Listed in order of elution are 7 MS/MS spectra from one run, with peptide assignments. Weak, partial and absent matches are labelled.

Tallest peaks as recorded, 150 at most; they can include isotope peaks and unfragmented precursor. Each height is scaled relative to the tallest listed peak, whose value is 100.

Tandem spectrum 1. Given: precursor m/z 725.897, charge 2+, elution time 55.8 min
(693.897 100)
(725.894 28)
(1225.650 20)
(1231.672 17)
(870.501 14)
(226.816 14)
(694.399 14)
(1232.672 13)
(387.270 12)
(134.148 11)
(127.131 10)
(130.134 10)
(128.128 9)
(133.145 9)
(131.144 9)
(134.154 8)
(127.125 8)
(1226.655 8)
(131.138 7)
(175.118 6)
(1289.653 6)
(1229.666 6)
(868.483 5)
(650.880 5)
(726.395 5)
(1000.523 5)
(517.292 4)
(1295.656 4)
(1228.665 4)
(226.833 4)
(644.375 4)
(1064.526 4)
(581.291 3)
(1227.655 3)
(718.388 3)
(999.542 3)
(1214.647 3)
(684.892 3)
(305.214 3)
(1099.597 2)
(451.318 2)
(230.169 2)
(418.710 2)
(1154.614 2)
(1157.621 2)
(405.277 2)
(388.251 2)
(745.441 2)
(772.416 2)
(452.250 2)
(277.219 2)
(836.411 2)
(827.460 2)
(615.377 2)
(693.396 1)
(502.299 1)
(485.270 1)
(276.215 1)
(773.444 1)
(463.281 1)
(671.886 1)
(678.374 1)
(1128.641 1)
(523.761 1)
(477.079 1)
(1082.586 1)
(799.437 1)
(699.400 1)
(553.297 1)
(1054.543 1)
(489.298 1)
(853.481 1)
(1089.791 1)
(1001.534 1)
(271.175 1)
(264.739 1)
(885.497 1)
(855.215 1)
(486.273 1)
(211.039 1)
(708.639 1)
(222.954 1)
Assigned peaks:
ion	m/z
y1 +R	175.12
y3 +VI	387.27
y4 +D	502.30
y5 +I	615.38
y7 +GT	773.44
y8 +P	870.50
y9 +E	999.54
b1 +[TMTpro]-M[Oxidation]	452.25
b2 +E	581.29
b5 +PGT	836.41
b7 +ID	1064.53
y2-NH3	271.18
y4-NH3	485.27
y6-NH3	699.40
y8-NH3	853.48
b2-CH4SO	517.29
b5-CH4SO	772.42
b6-CH4SO	885.50
b7-CH4SO	1000.52
b8-CH4SO	1099.60
a2	553.30
precursor-CH4SO++	693.90
precursor++	725.89
intact tag	305.21
reporter ion	127.13
reporter ion	127.13
reporter ion	128.13
reporter ion	130.13
reporter ion	131.14
reporter ion	131.14
reporter ion	133.15
reporter ion	134.15
reporter ion	134.15
y4-NH3 isotope	486.27
precursor-CH4SO++ isotope	694.40
precursor++ isotope	726.40
b7-CH4SO isotope	1001.53
Matches:
* [TMTpro]-M[Oxidation]EPGTIDVIR: confident, 99%
Theoretical neutral mass: 1449.7822 Da
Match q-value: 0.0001

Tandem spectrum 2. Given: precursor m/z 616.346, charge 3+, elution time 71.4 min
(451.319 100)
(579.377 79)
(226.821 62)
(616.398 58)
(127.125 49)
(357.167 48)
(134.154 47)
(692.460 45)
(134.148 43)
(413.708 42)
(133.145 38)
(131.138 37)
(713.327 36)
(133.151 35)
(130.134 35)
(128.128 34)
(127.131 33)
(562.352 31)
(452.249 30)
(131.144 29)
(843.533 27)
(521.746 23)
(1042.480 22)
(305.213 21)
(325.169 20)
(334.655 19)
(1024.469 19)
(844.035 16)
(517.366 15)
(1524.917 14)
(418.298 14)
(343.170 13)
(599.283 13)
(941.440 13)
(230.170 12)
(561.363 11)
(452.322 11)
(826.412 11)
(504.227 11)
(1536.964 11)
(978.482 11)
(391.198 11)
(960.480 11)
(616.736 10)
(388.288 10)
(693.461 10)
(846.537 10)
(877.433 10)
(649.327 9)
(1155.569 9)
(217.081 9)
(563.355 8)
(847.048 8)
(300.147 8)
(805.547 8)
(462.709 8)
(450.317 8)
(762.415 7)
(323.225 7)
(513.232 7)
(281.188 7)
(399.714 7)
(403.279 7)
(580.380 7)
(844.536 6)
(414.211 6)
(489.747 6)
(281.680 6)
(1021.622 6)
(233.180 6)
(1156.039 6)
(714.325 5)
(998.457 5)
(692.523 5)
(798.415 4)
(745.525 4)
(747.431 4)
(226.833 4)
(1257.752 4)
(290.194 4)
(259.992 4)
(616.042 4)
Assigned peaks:
ion	m/z
y1 +K[TMTpro]	451.32
y2 +Q	579.38
y2++	290.19
y3 +L	692.46
y4 +L	805.55
y4++	403.28
y6 +DT	1021.62
b1 +[TMTpro]-M[Oxidation]	452.25
b2 +M[Oxidation]	599.28
b3 +N	713.33
b4 +L	826.41
b5 +D	941.44
b6 +T	1042.48
b7 +L	1155.57
y2-H2O	561.36
y2-NH3	562.35
y2-NH3++	281.68
b3-CH4SO	649.33
b4-CH4SO	762.42
b6-CH4SO	978.48
b6-H2O	1024.47
a4	798.42
internal-DT	217.08
intact tag	305.21
reporter ion	127.13
reporter ion	127.13
reporter ion	128.13
reporter ion	130.13
reporter ion	131.14
reporter ion	131.14
reporter ion	133.15
reporter ion	133.15
reporter ion	134.15
reporter ion	134.15
y1 isotope	452.32
y2-NH3 isotope	563.36
y2 isotope	580.38
y3 isotope	693.46
b3 isotope	714.33
Matches:
* [TMTpro]-M[Oxidation]M[Oxidation]NLDTLLQK[TMTpro]: confident, 99%
Theoretical neutral mass: 1846.0189 Da
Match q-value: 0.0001

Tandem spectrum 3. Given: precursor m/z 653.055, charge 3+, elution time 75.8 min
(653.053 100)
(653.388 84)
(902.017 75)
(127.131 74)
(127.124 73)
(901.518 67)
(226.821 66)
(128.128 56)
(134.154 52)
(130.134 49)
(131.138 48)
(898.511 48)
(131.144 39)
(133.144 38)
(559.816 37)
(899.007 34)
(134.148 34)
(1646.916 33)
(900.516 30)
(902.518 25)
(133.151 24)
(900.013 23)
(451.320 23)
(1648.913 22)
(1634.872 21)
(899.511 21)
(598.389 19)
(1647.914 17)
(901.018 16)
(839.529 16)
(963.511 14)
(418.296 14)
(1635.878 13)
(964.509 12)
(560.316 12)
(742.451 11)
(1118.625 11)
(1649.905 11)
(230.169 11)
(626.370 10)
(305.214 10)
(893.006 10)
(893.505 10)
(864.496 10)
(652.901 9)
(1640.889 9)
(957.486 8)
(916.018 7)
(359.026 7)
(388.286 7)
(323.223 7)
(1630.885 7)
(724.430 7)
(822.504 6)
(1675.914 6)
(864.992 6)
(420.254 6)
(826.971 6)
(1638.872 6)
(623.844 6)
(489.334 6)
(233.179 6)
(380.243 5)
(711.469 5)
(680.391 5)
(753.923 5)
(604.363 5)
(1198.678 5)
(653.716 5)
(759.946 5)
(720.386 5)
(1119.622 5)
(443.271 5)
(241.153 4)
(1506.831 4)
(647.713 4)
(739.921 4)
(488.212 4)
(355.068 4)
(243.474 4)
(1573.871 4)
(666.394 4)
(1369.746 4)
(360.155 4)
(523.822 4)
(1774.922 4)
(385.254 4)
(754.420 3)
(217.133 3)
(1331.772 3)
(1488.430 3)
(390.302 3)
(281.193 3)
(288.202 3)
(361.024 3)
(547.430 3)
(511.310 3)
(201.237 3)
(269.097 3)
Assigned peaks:
ion	m/z
y1 +K[TMTpro]	451.32
y2 +F	598.39
y3 +I	711.47
y4 +Q	839.53
y7 +PFD	1198.68
b1 +[TMTpro]-L	418.30
b2 +A	489.33
b4++ +NR	380.24
b7 +PFD	1118.63
b7++	559.82
b8++ +Q	623.84
b9++ +I	680.39
b10 +F	1506.83
b10++	753.92
y4-NH3	822.50
b4-NH3	742.45
b5-NH3++	420.25
a1	390.30
precursor+++	653.05
internal-PFD	360.16
internal-PFDQ	488.21
intact tag	305.21
reporter ion	127.12
reporter ion	127.13
reporter ion	128.13
reporter ion	130.13
reporter ion	131.14
reporter ion	131.14
reporter ion	133.14
reporter ion	133.15
reporter ion	134.15
reporter ion	134.15
b7++ isotope	560.32
precursor+++ isotope	653.39
precursor+++ 2nd isotope	653.72
b10++ isotope	754.42
b7 isotope	1119.62
Matches:
* [TMTpro]-LANRPFDQIFK[TMTpro]: confident, 99%
Theoretical neutral mass: 1956.1442 Da
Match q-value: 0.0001

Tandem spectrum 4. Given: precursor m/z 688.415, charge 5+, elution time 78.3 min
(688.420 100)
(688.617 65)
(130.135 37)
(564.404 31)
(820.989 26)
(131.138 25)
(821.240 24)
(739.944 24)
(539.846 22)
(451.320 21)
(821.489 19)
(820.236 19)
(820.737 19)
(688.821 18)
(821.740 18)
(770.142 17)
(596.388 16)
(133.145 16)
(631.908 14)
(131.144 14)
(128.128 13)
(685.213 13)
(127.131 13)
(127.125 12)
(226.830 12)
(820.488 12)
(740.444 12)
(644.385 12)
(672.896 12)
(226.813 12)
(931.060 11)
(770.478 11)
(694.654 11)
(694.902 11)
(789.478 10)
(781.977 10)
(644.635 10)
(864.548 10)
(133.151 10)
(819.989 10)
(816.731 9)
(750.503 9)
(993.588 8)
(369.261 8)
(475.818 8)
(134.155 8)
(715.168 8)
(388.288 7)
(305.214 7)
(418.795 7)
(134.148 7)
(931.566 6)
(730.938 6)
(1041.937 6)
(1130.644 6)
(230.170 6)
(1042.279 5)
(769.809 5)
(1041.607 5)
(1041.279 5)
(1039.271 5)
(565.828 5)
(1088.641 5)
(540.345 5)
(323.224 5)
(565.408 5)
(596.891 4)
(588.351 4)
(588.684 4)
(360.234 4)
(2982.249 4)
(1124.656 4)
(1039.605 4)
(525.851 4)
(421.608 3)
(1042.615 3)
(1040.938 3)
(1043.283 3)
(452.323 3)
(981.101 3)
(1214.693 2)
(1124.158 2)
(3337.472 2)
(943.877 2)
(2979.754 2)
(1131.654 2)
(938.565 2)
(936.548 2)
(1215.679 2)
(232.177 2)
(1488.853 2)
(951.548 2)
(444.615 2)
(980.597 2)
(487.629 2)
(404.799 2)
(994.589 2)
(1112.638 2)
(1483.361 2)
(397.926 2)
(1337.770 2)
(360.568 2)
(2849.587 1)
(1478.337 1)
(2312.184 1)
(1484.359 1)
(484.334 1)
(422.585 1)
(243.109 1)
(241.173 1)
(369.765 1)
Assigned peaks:
ion	m/z
y1 +K[TMTpro]	451.32
y2 +L	564.40
y4 +SV	750.50
y5 +N	864.55
y6 +E	993.59
y7 +H	1130.64
y7++	565.83
y8++ +K[TMTpro]	781.98
y11++ +NAL	931.06
y12++ +V	980.60
y14++ +SE	1088.64
y15++ +A	1124.16
b1++ +[TMTpro]-K[TMTpro]	369.26
b2++ +V	418.80
b3++ +N	475.82
b4++ +Q	539.85
b5++ +L	596.39
b6++ +A	631.91
b8++ +SE	739.94
b9++ +V	789.48
b12++ +NAL	938.57
b13+++ +K[TMTpro]	770.14
y7-H2O	1112.64
b8-H2O++	730.94
precursor^5	688.42
internal-NQ	243.11
intact tag	305.21
reporter ion	127.13
reporter ion	127.13
reporter ion	128.13
reporter ion	130.14
reporter ion	131.14
reporter ion	131.14
reporter ion	133.15
reporter ion	133.15
reporter ion	134.15
reporter ion	134.16
b1++ isotope	369.77
y1 isotope	452.32
b4++ isotope	540.35
y2 isotope	565.41
b5++ isotope	596.89
precursor^5 isotope	688.62
precursor^5 2nd isotope	688.82
b8++ isotope	740.44
b13+++ isotope	770.48
y11++ isotope	931.57
y12++ isotope	981.10
y6 isotope	994.59
y15++ isotope	1124.66
y7 isotope	1131.65
Matches:
* [TMTpro]-K[TMTpro]VNQLASEVNALK[TMTpro]HENSVLK[TMTpro]: confident, 99%
Theoretical neutral mass: 3437.0512 Da
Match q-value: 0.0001

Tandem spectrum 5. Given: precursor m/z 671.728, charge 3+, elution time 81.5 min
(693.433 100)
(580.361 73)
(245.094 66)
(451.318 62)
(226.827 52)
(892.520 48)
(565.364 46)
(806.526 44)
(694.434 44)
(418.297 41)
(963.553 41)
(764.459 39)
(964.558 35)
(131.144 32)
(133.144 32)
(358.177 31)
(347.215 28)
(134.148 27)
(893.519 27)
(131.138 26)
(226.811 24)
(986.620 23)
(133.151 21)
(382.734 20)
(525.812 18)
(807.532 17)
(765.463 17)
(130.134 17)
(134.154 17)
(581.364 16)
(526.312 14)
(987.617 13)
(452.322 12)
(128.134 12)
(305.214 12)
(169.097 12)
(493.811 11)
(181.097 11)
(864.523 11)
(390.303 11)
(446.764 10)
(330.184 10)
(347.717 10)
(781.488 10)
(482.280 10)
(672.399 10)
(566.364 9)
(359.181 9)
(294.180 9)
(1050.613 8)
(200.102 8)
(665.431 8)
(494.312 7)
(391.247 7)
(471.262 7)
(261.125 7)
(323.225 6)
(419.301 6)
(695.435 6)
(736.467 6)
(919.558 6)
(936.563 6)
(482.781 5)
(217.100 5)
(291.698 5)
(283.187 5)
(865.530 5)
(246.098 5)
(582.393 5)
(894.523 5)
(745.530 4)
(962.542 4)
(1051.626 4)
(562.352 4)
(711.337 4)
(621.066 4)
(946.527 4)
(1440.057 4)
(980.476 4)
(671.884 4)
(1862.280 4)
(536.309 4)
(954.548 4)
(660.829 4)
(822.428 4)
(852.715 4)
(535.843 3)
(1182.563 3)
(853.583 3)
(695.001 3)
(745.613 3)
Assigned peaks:
ion	m/z
y1 +K[TMTpro]	451.32
y2 +E	580.36
y4 +IL	806.53
y6 +PM[Oxidation]	1050.61
y6++	525.81
b1 +[TMTpro]-L	418.30
b2 +F	565.36
b4 +QA	764.46
b5 +Q	892.52
b6 +A	963.55
y2-H2O	562.35
y6-CH4SO	986.62
y6-CH4SO++	493.81
b6-NH3	946.53
a1	390.30
a3	665.43
a4	736.47
a5	864.52
internal-AP	169.10
internal-QA	200.10
internal-PM[Oxidation]-CO	217.10
internal-PM[Oxidation]	245.09
internal-M[Oxidation]I	261.13
internal-PM[Oxidation]I	358.18
internal-PM[Oxidation]IL	471.26
intact tag	305.21
reporter ion	128.13
reporter ion	130.13
reporter ion	131.14
reporter ion	131.14
reporter ion	133.14
reporter ion	133.15
reporter ion	134.15
reporter ion	134.15
internal-PM[Oxidation] isotope	246.10
internal-PM[Oxidation]I isotope	359.18
b1 isotope	419.30
y1 isotope	452.32
y6-CH4SO++ isotope	494.31
y6++ isotope	526.31
b2 isotope	566.36
y2 isotope	581.36
b4 isotope	765.46
y4 isotope	807.53
a5 isotope	865.53
b5 isotope	893.52
b5 2nd isotope	894.52
b6 isotope	964.56
y6-CH4SO isotope	987.62
Matches:
* [TMTpro]-LFQAQAPM[Oxidation]ILEK[TMTpro]: confident, 99%
Theoretical neutral mass: 2012.1626 Da
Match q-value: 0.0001

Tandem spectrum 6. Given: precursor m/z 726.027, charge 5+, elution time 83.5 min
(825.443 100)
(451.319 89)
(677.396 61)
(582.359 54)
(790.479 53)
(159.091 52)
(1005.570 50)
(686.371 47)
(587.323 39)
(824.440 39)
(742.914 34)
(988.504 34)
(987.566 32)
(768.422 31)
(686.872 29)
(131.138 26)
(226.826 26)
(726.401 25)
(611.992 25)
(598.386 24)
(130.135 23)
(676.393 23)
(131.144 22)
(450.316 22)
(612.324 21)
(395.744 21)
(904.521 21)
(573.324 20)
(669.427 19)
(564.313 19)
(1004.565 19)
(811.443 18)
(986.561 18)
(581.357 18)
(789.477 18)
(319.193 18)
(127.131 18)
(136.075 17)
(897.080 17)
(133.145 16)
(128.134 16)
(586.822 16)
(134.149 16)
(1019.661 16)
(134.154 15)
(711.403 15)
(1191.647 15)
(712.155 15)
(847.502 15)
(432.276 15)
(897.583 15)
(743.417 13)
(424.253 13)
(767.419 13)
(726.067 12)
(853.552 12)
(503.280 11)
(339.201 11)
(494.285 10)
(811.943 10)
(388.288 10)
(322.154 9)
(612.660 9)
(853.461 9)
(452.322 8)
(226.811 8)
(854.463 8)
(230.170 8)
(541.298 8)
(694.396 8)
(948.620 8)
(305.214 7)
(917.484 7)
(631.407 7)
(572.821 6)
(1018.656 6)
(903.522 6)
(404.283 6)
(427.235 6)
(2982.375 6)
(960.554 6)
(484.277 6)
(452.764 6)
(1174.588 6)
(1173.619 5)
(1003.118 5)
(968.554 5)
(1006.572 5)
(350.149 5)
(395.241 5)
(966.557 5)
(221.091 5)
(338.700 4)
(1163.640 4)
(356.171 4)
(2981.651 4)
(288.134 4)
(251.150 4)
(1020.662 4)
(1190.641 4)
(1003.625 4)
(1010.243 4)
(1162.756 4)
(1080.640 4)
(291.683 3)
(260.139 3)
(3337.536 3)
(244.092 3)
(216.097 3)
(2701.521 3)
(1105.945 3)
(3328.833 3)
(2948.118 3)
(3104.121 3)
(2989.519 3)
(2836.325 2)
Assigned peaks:
ion	m/z
y1 +K[TMTpro]	451.32
y2 +F	598.39
y3 +A	669.43
y5 +AL	853.55
y8 +PLV	1162.76
y11++ +PTK[TMTpro]	897.08
y13++ +PD	1003.12
b6++	686.37
b7++ +L	742.91
b8++ +H	811.44
b8+++	541.30
b10++ +PD	917.48
b10+++	611.99
b18+++	986.56
b19+++ +A	1010.24
y2-NH3	581.36
internal-PTK[TMTpro]	631.41
internal-EK[TMTpro]FD	824.44
intact tag	305.21
reporter ion	127.13
reporter ion	128.13
reporter ion	130.14
reporter ion	131.14
reporter ion	131.14
reporter ion	133.15
reporter ion	134.15
reporter ion	134.15
y1 isotope	452.32
b10+++ isotope	612.32
b10+++ 2nd isotope	612.66
b6++ isotope	686.87
b7++ isotope	743.42
b8++ isotope	811.94
y11++ isotope	897.58
y13++ isotope	1003.63
Matches:
* [TMTpro]-NEEK[TMTpro]FDLHPDPTK[TMTpro]PLVALAFK[TMTpro]: fairly confident, 90%
Theoretical neutral mass: 3625.1026 Da
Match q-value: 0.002

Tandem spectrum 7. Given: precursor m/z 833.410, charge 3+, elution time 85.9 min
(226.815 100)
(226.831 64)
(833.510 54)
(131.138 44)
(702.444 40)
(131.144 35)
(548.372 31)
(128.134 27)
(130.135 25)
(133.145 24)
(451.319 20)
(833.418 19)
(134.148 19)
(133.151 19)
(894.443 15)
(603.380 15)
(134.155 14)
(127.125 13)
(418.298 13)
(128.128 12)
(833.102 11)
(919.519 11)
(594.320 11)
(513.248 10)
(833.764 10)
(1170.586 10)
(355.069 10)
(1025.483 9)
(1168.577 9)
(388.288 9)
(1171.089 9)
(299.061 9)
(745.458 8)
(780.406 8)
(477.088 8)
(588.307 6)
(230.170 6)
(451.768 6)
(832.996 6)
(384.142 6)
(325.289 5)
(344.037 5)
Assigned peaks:
ion	m/z
y1 +K[TMTpro]	451.32
y2 +P	548.37
y7	919.52
b3 +[TMTpro]-SMA	594.32
b4 +W	780.41
b5 +N	894.44
b6 +M	1025.48
reporter ion	127.13
reporter ion	128.13
reporter ion	128.13
reporter ion	130.14
reporter ion	131.14
reporter ion	131.14
reporter ion	133.15
reporter ion	133.15
reporter ion	134.15
reporter ion	134.16
Matches:
* [TMTpro]-SMAWNMMYM[Oxidation]LGGGAEPK[TMTpro]: tentative, 50%
* [TMTpro]-SMAWNMM[Oxidation]YMLGGGAEPK[TMTpro]: tentative, 40%
Localization is not certain.

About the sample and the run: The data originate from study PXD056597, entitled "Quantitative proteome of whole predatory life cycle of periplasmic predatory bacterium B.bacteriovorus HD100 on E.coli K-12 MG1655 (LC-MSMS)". The specimen is from Bdellovibrio bacteriovorus HD100. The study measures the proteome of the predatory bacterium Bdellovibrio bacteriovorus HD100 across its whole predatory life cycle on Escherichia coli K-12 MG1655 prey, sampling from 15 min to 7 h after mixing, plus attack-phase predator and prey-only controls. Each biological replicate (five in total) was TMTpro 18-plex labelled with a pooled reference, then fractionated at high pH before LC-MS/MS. Recorded for this sample: strain: HD100 and K-12 MG1655; material: cell pellet; genotype: wild type; medium: Ca/HEPES buffer. The digest was prepared with trypsin. Run on Orbitrap Fusion Lumos.